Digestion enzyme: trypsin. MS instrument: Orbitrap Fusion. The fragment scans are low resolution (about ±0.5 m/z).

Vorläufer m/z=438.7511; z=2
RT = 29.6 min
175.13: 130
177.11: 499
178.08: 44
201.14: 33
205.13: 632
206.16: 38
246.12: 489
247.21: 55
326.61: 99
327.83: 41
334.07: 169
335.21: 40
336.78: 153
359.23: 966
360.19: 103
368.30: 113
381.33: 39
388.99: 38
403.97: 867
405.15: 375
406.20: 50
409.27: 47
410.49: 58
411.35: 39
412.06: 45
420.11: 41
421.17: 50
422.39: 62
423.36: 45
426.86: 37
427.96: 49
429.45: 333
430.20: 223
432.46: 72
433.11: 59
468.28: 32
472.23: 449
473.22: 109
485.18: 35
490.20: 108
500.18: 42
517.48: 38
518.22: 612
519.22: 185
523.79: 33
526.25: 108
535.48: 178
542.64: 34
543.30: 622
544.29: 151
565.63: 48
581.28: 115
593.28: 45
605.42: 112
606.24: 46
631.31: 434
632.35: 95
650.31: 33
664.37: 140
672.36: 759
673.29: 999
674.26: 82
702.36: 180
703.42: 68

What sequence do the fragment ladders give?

Given a precursor m/z of 438.7511 and a charge of 2+, the neutral mass equals 875.488 Da.

The y series is read from the C-terminus and starts from water plus a proton (19.018):
y1 175.13: +156.11 = R
y2 246.12: +70.99 = A
y3 359.23: +113.11 = L/I
y4 472.23: +113.00 = L/I
y5 543.30: +71.07 = A
y6 672.36: +129.06 = E
MH+ - last y ion: 204.13 = tentatively F + G, or G + M(+15.99), order unknown

b series, reading in from the N-terminus, initial value a proton (1.007):
b2 205.13: +204.12 = tentatively F + G, or G + M(+15.99), order unknown
b3 334.07: +128.94 = E
b5 518.22: +184.15 = tentatively A + L/I, or P + S, order unknown
b6 631.31: +113.09 = L/I
b7 702.36: +71.05 = A
Spacing between the final b ion and MH+ minus water: 156.12 = R

Combined: (204.12 Da)EALLAR. These steps give only the mass of each gap. Leu and Ile weigh the same, so both are written L.

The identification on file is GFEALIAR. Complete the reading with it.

GF weighs 204.090, for the gap of 204.12.
Calculated mass 875.487 Da; observed 875.488 Da.

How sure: confident, 99%
Fragment annotation:
y1 175.13
a2 177.11
b2 205.13
y2 246.12
b3 334.07
y6^2+ 336.78
y3 359.23
y3 isotope 360.19
parent-H2O^2+ 429.45
y4 472.23
y4 isotope 473.22
a5 490.20
b5-H2O 500.18
b5 518.22
b5 isotope 519.22
y5-NH3 526.25
y5 543.30
y5 isotope 544.29
b6 631.31
b6 isotope 632.35
y6 672.36
b7 702.36
b7 isotope 703.42